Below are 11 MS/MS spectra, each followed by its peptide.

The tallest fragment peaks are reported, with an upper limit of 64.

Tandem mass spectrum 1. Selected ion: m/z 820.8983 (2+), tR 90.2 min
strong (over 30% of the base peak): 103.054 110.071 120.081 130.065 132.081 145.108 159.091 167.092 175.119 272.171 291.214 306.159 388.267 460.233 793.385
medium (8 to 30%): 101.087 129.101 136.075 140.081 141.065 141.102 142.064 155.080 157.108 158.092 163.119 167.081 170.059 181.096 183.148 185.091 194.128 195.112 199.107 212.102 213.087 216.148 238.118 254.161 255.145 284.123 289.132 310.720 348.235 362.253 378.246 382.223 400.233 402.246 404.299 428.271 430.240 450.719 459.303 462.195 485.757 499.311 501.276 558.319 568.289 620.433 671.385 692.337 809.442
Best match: (+144.10)-APSWFDTGLSEMR
Posterior probability: 99%
Molecular formula: C70[13C]3H109N18[15N]O22S; Bonds covered: 6 of 12; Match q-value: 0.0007; Species: Homo sapiens
Marked peaks:
175.119,y1 +R
306.159,y2 +M
692.337,y6
793.385,y7 +T
216.148,b1 +(+144.10)-A
400.233,b3 +PS
157.108,y1-H2O
158.092,y1-NH3
289.132,y2-NH3
382.223,b3-H2O
120.081,imm(F)
159.091,imm(W)
145.108,cleaved tag

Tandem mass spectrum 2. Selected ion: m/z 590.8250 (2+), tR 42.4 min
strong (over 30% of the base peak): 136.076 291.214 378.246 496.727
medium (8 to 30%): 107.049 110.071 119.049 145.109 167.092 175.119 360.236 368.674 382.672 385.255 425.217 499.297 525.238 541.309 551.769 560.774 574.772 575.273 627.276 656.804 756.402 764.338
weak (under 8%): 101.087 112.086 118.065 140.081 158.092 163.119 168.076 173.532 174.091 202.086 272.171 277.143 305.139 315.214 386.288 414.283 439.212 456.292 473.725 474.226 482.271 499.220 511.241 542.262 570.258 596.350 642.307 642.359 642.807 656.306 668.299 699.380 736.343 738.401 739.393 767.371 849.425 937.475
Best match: (+144.10)-VAVVQYSDR
Posterior probability: 90%
Molecular formula: C49[13C]3H85N14[15N]O16; Bonds covered: 5 of 8; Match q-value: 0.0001; Species: Homo sapiens
Marked peaks:
175.119,y1 +R
668.299,y5
767.371,y6 +V
937.475,y8 +AV
315.214,b2 +(+144.10)-VA
414.283,b3 +V
158.092,y1-NH3
386.288,a3
112.086,imm(R-NH3)
136.076,imm(Y)
145.109,cleaved tag

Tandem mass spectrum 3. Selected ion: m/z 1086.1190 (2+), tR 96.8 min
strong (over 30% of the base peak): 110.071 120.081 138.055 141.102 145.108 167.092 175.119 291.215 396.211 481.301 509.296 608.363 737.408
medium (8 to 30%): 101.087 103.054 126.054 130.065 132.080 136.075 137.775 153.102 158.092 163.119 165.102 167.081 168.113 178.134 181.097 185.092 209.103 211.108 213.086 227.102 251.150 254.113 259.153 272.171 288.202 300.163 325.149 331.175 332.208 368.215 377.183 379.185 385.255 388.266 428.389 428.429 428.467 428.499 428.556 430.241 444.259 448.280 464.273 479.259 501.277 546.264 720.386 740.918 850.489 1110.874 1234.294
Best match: (+144.10)-NHLVEIPPNLPSSLVELR
Posterior probability: 90%
Molecular formula: C95[13C]3H163N26[15N]O28; Bonds covered: 8 of 17; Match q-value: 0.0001; Species: Homo sapiens
Marked peaks:
175.119,y1 +R
288.202,y2 +L
259.153,b1 +(+144.10)-N
396.211,b2 +H
509.296,b3 +L
608.363,b4 +V
737.408,b5 +E
850.489,b6 +I
158.092,y1-NH3
379.185,b2-NH3
720.386,b5-NH3
368.215,a2
481.301,a3
479.259,internal HLVE
110.071,imm(H)
145.108,cleaved tag

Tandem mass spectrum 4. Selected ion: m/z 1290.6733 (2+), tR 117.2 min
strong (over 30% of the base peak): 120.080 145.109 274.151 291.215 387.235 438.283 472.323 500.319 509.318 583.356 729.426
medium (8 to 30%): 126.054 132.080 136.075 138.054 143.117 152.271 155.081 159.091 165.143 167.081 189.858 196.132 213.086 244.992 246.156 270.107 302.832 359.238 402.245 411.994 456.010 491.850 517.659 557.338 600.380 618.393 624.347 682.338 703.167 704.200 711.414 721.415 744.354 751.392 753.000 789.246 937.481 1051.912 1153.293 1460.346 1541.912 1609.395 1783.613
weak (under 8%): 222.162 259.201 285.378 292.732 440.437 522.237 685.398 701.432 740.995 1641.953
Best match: (+144.10)-ELLTQPGDWTLFVPTNDAFK(+144.10)
Posterior probability: 90%
Molecular formula: C115[13C]6H182N26[15N]2O34; Bonds covered: 8 of 19; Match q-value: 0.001; Species: Homo sapiens
Marked peaks:
291.215,y1 +K(+144.10)
438.283,y2 +F
509.318,y3 +A
624.347,y4 +D
274.151,b1 +(+144.10)-E
387.235,b2 +L
500.319,b3 +L
729.426,b5 +TQ
583.356,b4-H2O
711.414,b5-H2O
246.156,a1
359.238,a2
472.323,a3
701.432,a5
155.081,internal PG
270.107,internal PGD
120.080,imm(F)
159.091,imm(W)
145.109,cleaved tag

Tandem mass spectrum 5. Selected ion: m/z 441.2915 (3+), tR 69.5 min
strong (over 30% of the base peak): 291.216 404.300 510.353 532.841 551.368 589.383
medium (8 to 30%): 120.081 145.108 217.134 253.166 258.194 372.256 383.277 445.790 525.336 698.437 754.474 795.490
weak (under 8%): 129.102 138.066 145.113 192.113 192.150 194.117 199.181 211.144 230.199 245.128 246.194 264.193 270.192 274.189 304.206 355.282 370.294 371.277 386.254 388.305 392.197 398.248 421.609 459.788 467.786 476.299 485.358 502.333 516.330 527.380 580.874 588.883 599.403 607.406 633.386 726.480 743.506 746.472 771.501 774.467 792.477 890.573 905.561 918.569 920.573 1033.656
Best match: (+144.10)-IIRPFFLK(+144.10)
Posterior probability: 99%
Molecular formula: C61[13C]6H108N14[15N]2O11; Bonds covered: 7 of 7; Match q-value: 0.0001; Species: Homo sapiens
Marked peaks:
291.216,y1 +K(+144.10)
404.300,y2 +L
551.368,y3 +F
698.437,y4 +F
795.490,y5 +P
398.248,y5++
476.299,y6++ +R
532.841,y7++ +I
258.194,b1 +(+144.10)-I
371.277,b2 +I
527.380,b3 +R
264.193,b3++
771.501,b5 +PF
386.254,b5++
918.569,b6 +F
459.788,b6++
516.330,b7++ +L
274.189,y1-NH3
467.786,y6-NH3++
510.353,b3-NH3
607.406,b4-NH3
304.206,b4-NH3++
754.474,b5-NH3
230.199,a1
743.506,a5
890.573,a6
217.134,internal PF-CO
245.128,internal PF
270.192,internal IR
392.197,internal PFF
120.081,imm(F)
145.108,cleaved tag

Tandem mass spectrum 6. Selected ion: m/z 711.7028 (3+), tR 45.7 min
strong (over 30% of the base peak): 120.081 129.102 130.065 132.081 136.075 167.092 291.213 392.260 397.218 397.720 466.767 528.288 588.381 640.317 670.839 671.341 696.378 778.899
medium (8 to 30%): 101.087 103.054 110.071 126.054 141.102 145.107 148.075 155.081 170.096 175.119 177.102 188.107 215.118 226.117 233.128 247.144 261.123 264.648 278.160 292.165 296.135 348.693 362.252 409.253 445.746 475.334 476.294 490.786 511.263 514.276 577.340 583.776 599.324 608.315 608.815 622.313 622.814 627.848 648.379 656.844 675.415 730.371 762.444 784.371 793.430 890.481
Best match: (+144.10)-VNPFRPGDSEPPPAPGAQR
Posterior probability: 90%
Molecular formula: C91[13C]3H145N28[15N]O28; Bonds covered: 7 of 18; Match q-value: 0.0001; Species: Homo sapiens
Marked peaks:
175.119,y1 +R
528.288,y5
264.648,y5++
599.324,y6 +A
696.378,y7 +P
348.693,y7++
793.430,y8 +P
397.218,y8++
890.481,y9 +P
445.746,y9++
514.276,b8++
622.313,b10++ +SE
670.839,b11++ +P
511.263,y5-NH3
226.117,internal APG
292.165,internal PPP
120.081,imm(F)
145.107,cleaved tag
397.720,y8++ M+1
622.814,b10++ M+1
671.341,b11++ M+1

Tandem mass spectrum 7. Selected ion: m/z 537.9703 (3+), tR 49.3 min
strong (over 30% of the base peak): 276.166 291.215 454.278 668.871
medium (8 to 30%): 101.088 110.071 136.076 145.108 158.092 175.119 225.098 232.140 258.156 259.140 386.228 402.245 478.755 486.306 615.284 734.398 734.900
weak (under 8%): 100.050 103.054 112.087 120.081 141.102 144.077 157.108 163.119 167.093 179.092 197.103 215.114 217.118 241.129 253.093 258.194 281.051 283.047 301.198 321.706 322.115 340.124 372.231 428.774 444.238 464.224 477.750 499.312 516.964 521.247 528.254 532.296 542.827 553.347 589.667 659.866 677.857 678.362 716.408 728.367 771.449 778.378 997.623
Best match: (+144.10)-LIDREIISHDTR
Posterior probability: 99%
Molecular formula: C66[13C]3H118N21[15N]O22; Bonds covered: 9 of 11; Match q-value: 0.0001; Species: Homo sapiens
Marked peaks:
175.119,y1 +R
276.166,y2 +T
528.254,y4 +HD
615.284,y5 +S
728.367,y6 +I
677.857,y11++
258.194,b1 +(+144.10)-L
486.306,b3 +ID
321.706,b4++ +R
771.449,b5 +E
386.228,b5++
997.623,b7 +II
499.312,b7++
542.827,b8++ +S
668.871,b10++ +HD
157.108,y1-H2O
158.092,y1-NH3
258.156,y2-H2O
259.140,y2-NH3
659.866,b10-H2O++
532.296,precursor-NH3+++
197.103,internal SH-CO
225.098,internal SH
253.093,internal HD
322.115,internal SHD-H2O
340.124,internal SHD
110.071,imm(H)
112.087,imm(R-NH3)
145.108,cleaved tag
678.362,y11++ M+1

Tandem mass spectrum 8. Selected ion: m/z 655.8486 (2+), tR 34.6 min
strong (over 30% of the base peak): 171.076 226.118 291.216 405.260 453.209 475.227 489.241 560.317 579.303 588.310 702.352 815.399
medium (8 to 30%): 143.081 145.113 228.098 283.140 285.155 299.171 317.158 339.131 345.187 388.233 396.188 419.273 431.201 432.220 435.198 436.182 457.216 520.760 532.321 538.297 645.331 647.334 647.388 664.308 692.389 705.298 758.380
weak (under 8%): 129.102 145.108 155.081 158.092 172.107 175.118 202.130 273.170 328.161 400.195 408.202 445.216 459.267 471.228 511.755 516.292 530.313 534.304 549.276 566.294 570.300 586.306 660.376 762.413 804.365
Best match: (+144.10)-QEFDLENK(+144.10)
Posterior probability: 90%
Molecular formula: C52[13C]6H91N13[15N]2O19; Bonds covered: 6 of 7; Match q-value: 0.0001; Species: Homo sapiens
Marked peaks:
291.216,y1 +K(+144.10)
405.260,y2 +N
534.304,y3 +E
647.388,y4 +L
762.413,y5 +D
273.170,b1 +(+144.10)-Q
549.276,b3 +EF
664.308,b4 +D
388.233,y2-NH3
516.292,y3-H2O
647.334,precursor-NH3++

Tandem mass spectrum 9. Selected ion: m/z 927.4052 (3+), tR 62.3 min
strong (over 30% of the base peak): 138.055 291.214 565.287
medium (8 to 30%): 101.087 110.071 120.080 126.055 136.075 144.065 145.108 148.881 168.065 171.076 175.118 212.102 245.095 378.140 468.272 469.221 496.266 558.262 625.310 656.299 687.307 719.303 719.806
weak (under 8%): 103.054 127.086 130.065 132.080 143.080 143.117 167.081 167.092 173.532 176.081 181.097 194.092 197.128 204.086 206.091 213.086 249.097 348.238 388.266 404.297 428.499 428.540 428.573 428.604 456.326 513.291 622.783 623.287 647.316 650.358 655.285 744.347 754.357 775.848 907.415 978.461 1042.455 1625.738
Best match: (+144.10)-FGFC(+57.02)PM(+15.99)AAHEEIC(+57.02)TTNEGVMYR
Posterior probability: 90%
Molecular formula: C116[13C]3H178N31[15N]O37S4; Bonds covered: 9 of 21; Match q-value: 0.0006; Species: Homo sapiens
Marked peaks:
175.118,y1 +R
469.221,y3 +MY
625.310,y5 +GV
754.357,y6 +E
496.266,b3 +(+144.10)-FGF
656.299,b4 +C(+57.02)
1042.455,b8
719.303,b11++ +HEE
775.848,b12++ +I
907.415,b7-CH4SO
978.461,b8-CH4SO
468.272,a3
110.071,imm(H)
120.080,imm(F)
136.075,imm(Y)
145.108,cleaved tag
719.806,b11++ M+1

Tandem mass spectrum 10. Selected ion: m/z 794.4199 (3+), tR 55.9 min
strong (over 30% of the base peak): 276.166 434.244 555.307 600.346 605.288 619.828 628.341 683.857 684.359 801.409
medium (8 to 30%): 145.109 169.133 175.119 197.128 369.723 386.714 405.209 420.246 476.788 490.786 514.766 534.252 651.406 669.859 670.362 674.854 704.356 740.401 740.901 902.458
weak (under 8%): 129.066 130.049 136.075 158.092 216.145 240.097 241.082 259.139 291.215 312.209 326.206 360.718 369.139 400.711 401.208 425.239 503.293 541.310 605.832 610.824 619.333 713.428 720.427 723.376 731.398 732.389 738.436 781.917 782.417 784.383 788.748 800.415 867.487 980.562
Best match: (+144.10)-AYK(+144.10)SELEEQLTPVAEETR
Posterior probability: 99%
Molecular formula: C98[13C]6H169N25[15N]2O36; Bonds covered: 16 of 17; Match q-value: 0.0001; Species: Homo sapiens
Marked peaks:
175.119,y1 +R
276.166,y2 +T
405.209,y3 +E
534.252,y4 +E
605.288,y5 +A
704.356,y6 +V
801.409,y7 +P
401.208,y7++
902.458,y8 +T
216.145,b1 +(+144.10)-A
651.406,b3 +YK(+144.10)
326.206,b3++
738.436,b4 +S
369.723,b4++
867.487,b5 +E
434.244,b5++
980.562,b6 +L
490.786,b6++
555.307,b7++ +E
619.828,b8++ +E
683.857,b9++ +Q
740.401,b10++ +L
158.092,y1-NH3
259.139,y2-NH3
784.383,y7-NH3
720.427,b4-H2O
360.718,b4-H2O++
425.239,b5-H2O++
610.824,b8-H2O++
674.854,b9-H2O++
731.398,b10-H2O++
781.917,b11-H2O++
782.417,b11-NH3++
788.748,precursor-NH3+++
169.133,internal PV-CO
197.128,internal PV
136.075,imm(Y)
145.109,cleaved tag
684.359,b9++ M+1
740.901,b10++ M+1

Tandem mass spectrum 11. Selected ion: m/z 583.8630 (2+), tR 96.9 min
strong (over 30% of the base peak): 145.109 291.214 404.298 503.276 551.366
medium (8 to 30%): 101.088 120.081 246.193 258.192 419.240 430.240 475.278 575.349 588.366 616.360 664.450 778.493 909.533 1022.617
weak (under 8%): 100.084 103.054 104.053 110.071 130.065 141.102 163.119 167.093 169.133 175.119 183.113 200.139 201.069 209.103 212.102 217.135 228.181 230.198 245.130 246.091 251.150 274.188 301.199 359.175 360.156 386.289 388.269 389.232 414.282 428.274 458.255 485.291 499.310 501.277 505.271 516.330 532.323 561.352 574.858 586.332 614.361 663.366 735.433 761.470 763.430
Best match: (+144.10)-LMNIFLK(+144.10)
Posterior probability: 99%
Molecular formula: C50[13C]6H95N11[15N]2O11S; Bonds covered: 6 of 6; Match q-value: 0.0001; Species: Homo sapiens
Marked peaks:
291.214,y1 +K(+144.10)
404.298,y2 +L
551.366,y3 +F
664.450,y4 +I
778.493,y5 +N
909.533,y6 +M
258.192,b1 +(+144.10)-L
389.232,b2 +M
503.276,b3 +N
616.360,b4 +I
763.430,b5 +F
274.188,y1-NH3
386.289,y2-H2O
761.470,y5-NH3
230.198,a1
475.278,a3
588.366,a4
735.433,a5
574.858,precursor-H2O++
575.349,precursor-NH3++
246.091,internal MN
359.175,internal MNI
104.053,imm(M)
120.081,imm(F)
145.109,cleaved tag

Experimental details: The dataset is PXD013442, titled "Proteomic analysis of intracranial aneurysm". Taxon: Homo sapiens. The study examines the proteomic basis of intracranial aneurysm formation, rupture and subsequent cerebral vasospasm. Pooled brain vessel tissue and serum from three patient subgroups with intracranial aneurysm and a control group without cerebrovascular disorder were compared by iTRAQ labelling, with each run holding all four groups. Pooled tissue disrupted in liquid nitrogen, lysed in 0.5% SDS/100 mM TEAB, BCA assay; serum pooled and depleted with MARS-14 column; iTRAQ labelling; LC-MS/MS on LTQ Orbitrap. Proteins were proteolysed with trypsin. The instrument was LTQ Orbitrap, and the fragmentation method was HCD.